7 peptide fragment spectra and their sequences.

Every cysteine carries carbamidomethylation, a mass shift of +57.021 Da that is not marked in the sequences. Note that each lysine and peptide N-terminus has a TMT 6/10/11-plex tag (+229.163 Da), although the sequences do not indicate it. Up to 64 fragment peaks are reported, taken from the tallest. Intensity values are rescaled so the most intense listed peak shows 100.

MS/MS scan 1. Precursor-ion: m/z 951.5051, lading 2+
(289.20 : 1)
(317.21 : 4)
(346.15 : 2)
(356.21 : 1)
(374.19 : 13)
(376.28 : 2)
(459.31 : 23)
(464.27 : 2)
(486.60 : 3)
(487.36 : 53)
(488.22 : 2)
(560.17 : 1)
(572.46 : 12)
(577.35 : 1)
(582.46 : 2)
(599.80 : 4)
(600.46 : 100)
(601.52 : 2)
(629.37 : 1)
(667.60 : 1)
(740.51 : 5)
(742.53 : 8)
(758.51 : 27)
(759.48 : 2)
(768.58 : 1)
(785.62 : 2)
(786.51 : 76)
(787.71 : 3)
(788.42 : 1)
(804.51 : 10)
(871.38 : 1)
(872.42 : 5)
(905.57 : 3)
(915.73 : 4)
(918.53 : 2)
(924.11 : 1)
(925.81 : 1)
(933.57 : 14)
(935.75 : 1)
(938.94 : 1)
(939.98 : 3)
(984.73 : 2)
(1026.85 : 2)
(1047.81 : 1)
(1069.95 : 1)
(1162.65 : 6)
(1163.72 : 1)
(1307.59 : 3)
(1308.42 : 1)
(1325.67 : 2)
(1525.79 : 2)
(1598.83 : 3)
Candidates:
  FSLYPFLCLLDER (highly likely)
Calculated monoisotopic mass: 1900.9960 Da; Matched intensity: 5%; Precursor neutral mass: 1900.996 Da
Ion assignments:
740.51  b4
918.53  y7
1162.65  y9
1163.72  y9 isotope
1307.59  y10-H2O
1308.42  y10-H2O isotope
1325.67  y10
1598.83  b11

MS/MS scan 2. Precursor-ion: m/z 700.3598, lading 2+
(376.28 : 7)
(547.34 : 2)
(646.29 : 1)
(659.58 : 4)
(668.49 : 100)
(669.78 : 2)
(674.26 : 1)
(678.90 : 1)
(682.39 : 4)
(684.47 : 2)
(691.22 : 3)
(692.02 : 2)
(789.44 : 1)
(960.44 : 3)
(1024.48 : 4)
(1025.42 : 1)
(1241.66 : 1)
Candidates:
  TSEM(+15.99)NTDK (highly likely)
Calculated monoisotopic mass: 1398.7066 Da; Matched intensity: 13%; Precursor neutral mass: 1398.705 Da
Ion assignments:
376.28  y1
547.34  b3
691.22  p-H2O++
1024.48  b7
1025.42  b7 isotope

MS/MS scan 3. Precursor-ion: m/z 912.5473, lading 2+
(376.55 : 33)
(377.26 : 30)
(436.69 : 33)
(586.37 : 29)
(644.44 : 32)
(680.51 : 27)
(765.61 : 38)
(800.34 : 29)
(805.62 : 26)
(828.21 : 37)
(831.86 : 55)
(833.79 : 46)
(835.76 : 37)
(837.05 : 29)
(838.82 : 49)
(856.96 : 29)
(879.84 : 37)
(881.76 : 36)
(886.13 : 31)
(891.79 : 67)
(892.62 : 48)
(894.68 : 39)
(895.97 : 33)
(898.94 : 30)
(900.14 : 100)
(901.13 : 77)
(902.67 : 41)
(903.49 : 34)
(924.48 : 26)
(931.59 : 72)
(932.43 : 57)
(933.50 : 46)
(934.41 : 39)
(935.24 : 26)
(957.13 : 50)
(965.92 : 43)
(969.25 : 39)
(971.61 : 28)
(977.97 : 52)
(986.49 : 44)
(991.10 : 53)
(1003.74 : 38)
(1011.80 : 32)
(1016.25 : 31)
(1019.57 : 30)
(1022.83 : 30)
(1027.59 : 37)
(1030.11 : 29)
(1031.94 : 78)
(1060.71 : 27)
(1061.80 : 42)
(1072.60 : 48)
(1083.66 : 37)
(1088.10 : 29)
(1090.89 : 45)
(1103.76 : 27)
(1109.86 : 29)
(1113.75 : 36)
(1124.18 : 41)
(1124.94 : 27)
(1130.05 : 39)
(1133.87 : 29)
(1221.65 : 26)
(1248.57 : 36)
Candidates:
  FVGFIVVSCPLK (highly likely)
Calculated monoisotopic mass: 1823.0785 Da; Matched intensity: 11%; Precursor neutral mass: 1823.080 Da
Ion assignments:
376.55  y1
377.26  b1
586.37  y3
680.51  b4
833.79  y5
1031.94  y7
1060.71  b8-H2O

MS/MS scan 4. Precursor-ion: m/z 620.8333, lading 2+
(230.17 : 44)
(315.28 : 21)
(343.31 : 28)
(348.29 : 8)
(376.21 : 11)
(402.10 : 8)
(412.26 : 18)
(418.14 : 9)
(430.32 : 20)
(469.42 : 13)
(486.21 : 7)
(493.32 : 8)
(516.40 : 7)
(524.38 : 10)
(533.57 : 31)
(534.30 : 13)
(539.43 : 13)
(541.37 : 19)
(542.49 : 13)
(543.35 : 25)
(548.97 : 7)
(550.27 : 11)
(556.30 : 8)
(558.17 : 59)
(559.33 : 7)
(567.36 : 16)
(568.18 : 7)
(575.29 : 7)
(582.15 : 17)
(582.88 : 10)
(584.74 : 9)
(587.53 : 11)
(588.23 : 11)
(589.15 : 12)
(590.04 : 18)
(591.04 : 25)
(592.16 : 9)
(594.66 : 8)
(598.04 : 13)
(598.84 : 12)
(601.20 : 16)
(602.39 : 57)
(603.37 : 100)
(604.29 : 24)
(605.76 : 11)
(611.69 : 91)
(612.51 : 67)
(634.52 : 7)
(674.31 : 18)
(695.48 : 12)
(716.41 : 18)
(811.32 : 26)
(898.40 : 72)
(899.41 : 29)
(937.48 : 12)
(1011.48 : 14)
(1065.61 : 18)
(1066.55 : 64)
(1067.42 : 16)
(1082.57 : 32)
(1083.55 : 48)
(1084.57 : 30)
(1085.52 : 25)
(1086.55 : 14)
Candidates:
  ISHQQNER (almost certain)
Calculated monoisotopic mass: 1239.6523 Da; Matched intensity: 35%; Precursor neutral mass: 1239.652 Da
Ion assignments:
315.28  a1
343.31  b1
348.29  b4++
412.26  b2-H2O
418.14  y3
430.32  b2
469.42  b6++
539.43  a3
567.36  b3
568.18  b3 isotope
611.69  p-H2O++
674.31  y5
695.48  b4
811.32  y6
898.40  y7
899.41  y7 isotope
937.48  b6
1066.55  b7
1067.42  b7 isotope

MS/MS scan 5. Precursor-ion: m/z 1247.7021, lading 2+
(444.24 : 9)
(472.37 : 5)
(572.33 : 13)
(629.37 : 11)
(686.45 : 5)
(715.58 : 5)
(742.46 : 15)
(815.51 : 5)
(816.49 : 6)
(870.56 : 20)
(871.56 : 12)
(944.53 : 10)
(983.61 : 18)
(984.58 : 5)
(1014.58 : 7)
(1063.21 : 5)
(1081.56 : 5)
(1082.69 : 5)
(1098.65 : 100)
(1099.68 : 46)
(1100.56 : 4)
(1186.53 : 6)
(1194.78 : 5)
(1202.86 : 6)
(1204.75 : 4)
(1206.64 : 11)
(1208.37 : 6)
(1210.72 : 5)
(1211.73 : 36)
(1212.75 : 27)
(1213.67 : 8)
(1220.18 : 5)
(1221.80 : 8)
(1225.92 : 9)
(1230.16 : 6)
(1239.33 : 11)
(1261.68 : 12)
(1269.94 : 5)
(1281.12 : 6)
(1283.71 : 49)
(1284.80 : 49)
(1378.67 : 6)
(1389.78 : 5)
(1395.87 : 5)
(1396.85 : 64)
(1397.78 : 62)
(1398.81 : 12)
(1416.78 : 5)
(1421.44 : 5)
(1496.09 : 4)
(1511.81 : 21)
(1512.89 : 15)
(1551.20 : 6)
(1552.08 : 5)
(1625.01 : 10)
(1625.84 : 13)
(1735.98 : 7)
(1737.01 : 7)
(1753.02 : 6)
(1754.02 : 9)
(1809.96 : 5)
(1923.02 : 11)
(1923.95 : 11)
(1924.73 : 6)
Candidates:
  TLQGLQLDLPLEEETLSLPR (almost certain)
Calculated monoisotopic mass: 2493.3893 Da; Matched intensity: 76%; Precursor neutral mass: 2493.390 Da
Ion assignments:
444.24  b2
472.37  y4
572.33  b3
629.37  b4
686.45  y6
742.46  b5
815.51  y7
870.56  b6
871.56  b6 isotope
944.53  y8
983.61  b7
984.58  b7 isotope
1081.56  b8-NH3
1098.65  b8
1099.68  b8 isotope
1186.53  y10
1194.78  b9-NH3
1211.73  b9
1212.75  b9 isotope
1283.71  y11
1284.80  y11 isotope
1378.67  y12-H2O
1396.85  y12
1397.78  y12 isotope
1511.81  y13
1512.89  y13 isotope
1625.01  y14
1735.98  y15-NH3
1737.01  y15-NH3 isotope
1753.02  y15
1923.02  y17
1923.95  y17 isotope

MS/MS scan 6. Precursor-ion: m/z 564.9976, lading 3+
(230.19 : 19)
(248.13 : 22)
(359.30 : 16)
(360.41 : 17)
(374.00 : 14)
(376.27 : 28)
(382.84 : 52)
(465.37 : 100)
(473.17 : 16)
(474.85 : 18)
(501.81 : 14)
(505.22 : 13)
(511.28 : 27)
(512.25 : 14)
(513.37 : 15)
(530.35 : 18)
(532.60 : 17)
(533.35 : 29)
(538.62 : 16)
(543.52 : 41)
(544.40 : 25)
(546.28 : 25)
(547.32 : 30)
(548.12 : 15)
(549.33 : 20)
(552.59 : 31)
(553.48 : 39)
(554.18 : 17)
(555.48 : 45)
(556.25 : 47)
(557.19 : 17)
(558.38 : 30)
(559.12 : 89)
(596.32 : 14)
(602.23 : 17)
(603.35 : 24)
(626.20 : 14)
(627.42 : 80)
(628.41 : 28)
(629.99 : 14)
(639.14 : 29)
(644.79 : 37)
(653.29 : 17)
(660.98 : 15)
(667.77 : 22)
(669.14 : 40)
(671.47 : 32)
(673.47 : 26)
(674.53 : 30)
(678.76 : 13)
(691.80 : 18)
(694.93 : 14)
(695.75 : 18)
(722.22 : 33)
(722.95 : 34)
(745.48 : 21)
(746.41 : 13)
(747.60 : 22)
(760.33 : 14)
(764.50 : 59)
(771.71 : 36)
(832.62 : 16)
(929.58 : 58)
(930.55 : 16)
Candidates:
  AIVNHPSAALMALR (almost certain)
Calculated monoisotopic mass: 1691.9708 Da; Matched intensity: 36%; Precursor neutral mass: 1691.971 Da
Ion assignments:
359.30  y3
382.84  b5++
465.37  y9++
474.85  b7++
513.37  b3
559.12  p-H2O+++
603.35  y5
627.42  b4
628.41  b4 isotope
674.53  y6
745.48  y7
760.33  b13++
764.50  b5
832.62  y8
929.58  y9
930.55  y9 isotope

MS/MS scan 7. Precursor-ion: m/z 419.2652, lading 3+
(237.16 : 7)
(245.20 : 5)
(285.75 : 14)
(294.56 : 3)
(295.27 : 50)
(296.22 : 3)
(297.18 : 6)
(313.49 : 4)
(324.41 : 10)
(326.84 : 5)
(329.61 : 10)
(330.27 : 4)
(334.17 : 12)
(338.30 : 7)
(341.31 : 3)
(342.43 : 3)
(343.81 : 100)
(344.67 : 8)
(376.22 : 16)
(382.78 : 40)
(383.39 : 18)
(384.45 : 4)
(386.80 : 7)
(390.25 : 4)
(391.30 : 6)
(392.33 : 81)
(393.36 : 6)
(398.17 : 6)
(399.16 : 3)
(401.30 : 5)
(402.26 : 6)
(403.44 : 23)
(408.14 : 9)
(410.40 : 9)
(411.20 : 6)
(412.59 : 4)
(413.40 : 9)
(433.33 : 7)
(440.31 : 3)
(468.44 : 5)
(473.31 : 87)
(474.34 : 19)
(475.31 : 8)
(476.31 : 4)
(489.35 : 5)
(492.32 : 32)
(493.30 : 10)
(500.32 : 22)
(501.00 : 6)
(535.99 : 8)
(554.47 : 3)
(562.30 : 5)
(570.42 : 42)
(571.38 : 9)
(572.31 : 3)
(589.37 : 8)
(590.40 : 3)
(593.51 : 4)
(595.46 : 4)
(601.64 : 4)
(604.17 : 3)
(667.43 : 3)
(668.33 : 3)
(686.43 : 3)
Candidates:
  YVPPPPK (almost certain)
Calculated monoisotopic mass: 1254.7742 Da; Matched intensity: 61%; Precursor neutral mass: 1254.774 Da
Ion assignments:
285.75  y3++
295.27  b3++
334.17  y4++
343.81  b4++
376.22  y1
382.78  y5++
392.33  b5++
413.40  p-H2O+++
473.31  y2
492.32  b2
493.30  b2 isotope
570.42  y3
589.37  b3
590.40  b3 isotope
667.43  y4
686.43  b4

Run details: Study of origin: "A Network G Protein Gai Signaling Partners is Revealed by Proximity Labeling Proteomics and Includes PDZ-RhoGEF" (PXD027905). Sample: Homo sapiens. Peptides were produced with trypsin as the protease. Note that the data were acquired on Orbitrap Fusion with CID fragmentation. MS2 resolution: low (0.5 m/z tolerance).